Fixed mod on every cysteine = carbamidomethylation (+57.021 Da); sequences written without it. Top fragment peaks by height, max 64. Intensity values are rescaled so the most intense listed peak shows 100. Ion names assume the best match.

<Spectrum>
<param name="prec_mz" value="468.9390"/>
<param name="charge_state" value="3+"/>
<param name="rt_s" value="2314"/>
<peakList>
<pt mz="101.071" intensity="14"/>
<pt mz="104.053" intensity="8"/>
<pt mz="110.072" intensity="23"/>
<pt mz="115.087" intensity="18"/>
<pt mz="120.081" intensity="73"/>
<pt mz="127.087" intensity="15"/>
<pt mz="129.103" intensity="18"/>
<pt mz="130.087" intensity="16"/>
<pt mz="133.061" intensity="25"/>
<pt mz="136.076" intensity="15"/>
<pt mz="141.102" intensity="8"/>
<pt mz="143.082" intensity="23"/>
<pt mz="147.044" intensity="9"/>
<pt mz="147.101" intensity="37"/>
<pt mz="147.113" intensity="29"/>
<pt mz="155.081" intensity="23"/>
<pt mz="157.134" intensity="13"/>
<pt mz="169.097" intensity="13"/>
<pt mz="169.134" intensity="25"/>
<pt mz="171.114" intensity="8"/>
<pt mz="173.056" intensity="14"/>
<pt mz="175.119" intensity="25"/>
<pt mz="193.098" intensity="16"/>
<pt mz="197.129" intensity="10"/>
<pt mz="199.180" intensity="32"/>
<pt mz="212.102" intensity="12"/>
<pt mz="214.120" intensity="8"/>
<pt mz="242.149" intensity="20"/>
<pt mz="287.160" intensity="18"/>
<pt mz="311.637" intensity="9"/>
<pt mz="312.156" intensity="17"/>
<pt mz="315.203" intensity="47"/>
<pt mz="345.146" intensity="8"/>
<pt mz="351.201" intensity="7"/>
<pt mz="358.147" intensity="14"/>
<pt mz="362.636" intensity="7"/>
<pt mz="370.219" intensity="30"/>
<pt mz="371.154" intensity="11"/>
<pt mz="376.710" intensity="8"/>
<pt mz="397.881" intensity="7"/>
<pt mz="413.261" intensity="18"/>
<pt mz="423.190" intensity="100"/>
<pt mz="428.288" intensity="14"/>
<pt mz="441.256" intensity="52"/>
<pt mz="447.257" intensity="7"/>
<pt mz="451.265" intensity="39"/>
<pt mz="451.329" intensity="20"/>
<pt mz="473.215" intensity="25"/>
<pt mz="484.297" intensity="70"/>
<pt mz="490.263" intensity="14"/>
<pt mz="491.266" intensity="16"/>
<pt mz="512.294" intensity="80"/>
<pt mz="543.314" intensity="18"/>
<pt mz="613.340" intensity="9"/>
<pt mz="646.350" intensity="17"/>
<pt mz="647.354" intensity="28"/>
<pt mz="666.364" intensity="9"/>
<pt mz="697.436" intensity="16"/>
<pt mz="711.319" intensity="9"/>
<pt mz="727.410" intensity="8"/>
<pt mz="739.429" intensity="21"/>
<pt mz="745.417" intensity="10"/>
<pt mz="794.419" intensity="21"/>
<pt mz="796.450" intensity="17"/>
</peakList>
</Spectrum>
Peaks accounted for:
y1: 147.113
y3: 315.203
y4: 428.288
y5: 543.314
y7: 739.429
y8: 796.450
y9 2+: 447.257
b4: 370.219
b5: 441.256
b6: 512.294
b8: 666.364
y1-H2O: 129.103
y1-NH3: 130.087
b9-H2O: 745.417
a5: 413.261
a6: 484.297
int AAA: 214.120
int PVD: 312.156
int PGPV: 351.201
Best hit: RAAAAAPGPVDLPAK (prob. 99%)
Modifications: none
Monoisotopic mass: 1403.7885 Da
Precursor error: +4.7 ppm
Intensity explained: 36%
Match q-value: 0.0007
Protein match: PF6 protein (CHLRE_10g434400v5, Q9ATK5)
Neutral mass: 1403.795 Da

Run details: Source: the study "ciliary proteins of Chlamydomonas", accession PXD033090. Sample species: Chlamydomonas reinhardtii. Sample details: strain: 21gr (CC-1690, mt+); genotype: wild type; material: cilia. Proteins were digested with trypsin. Mass spectrometer: Q Exactive HF. Fragmentation method: HCD.